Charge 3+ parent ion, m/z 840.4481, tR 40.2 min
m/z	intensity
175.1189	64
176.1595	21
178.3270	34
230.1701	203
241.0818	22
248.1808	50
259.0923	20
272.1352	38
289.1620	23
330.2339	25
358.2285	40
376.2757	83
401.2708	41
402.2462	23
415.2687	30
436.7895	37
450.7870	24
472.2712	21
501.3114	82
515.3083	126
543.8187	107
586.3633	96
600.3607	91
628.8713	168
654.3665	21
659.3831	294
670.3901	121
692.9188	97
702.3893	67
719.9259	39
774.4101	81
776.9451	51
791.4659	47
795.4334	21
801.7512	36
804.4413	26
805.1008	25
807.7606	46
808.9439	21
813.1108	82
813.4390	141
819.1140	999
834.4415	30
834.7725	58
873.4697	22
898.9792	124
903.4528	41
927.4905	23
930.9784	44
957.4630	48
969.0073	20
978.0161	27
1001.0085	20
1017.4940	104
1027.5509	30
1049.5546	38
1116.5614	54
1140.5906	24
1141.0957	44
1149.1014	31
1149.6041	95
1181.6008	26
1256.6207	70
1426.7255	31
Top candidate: [+229.1629]-QNK[+229.1629]AEGLGM[+15.9949]VNEDGTVINR
How sure: confident
Close rivals: none found
Mods: a TMT 6/10/11-plex tag on the N-terminus, a TMT 6/10/11-plex tag on K3 and oxidation on M9 | Chemical formula: C99[13C]8H181N29[15N]2O36S | Calculated monoisotopic mass: 2518.3215 Da | Precursor error: +0.4 ppm | Species: Mus musculus | Measured neutral mass: 2518.322 Da
Explained peaks:
precursor-CH4SO^3: 819.1140
y6: 659.3831
cleaved tag: 230.1701
b8^2: 628.8713
b5^2: 515.3083
b6^2: 543.8187
y9: 1017.4940
b7^2: 600.3607
y4: 501.3114
y7: 774.4101
y12-CH4SO: 1256.6207
b9^2: 702.3893
y1: 175.1189
precursor-NH3^3: 834.7725
y10: 1116.5614
b13^2: 930.9784
y8: 903.4528
b1: 358.2285
y2-NH3: 272.1352
y14-CH4SO: 1426.7255
precursor-H2O^3: 834.4415
b3^2: 415.2687
a1: 330.2339
b4^2: 450.7870
y3: 402.2462
y2: 289.1620
b12^2: 873.4697
b11^2: 808.9439
b2: 472.2712
b15-H2O^2: 1001.0085

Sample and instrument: The sample was prepared from Mus musculus. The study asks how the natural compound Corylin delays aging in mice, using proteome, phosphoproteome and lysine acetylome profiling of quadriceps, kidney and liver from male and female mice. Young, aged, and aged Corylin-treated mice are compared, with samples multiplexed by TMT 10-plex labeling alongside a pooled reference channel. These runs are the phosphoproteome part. Sample conditions: strain: C57BL/6J; material: quadriceps muscle; extract: TiO2 phosphopeptide enrichment (acetyl-lysine flow-through); sex: male; mixed groups: young, aged, aged + Corylin, pooled reference. Digestion: trypsin. Acquired on Orbitrap Fusion Lumos.